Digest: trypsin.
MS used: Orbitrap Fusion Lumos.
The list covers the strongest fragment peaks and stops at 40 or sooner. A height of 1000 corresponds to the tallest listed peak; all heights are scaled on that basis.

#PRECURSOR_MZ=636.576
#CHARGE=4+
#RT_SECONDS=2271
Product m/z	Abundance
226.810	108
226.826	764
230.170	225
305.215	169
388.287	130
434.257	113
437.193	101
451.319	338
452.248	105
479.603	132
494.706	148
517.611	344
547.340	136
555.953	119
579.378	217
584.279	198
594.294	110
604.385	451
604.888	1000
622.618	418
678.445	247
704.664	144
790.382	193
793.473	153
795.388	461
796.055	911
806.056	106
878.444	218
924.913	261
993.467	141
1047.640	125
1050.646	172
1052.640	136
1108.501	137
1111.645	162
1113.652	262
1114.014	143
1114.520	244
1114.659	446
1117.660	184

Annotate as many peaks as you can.
m/z 305.215: cleaved tag
m/z 434.257: b(1)
m/z 451.319: y(1)
m/z 517.611: y(10)+++
m/z 547.340: b(2)
m/z 555.953: y(11)+++
m/z 579.378: y(2)
m/z 584.279: b(12)+++
m/z 594.294: y(12)+++
m/z 622.618: b(13)+++
m/z 678.445: y(3)
m/z 793.473: y(4)
m/z 878.444: b(5)
m/z 924.913: b(13)-NH3++
m/z 993.467: b(6)
m/z 1108.501: b(7)

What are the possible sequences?
(+304.21)-EISEDDDRRSQDDVQK(+304.21)
Confidence in the match: confident
Other contenders: none in contention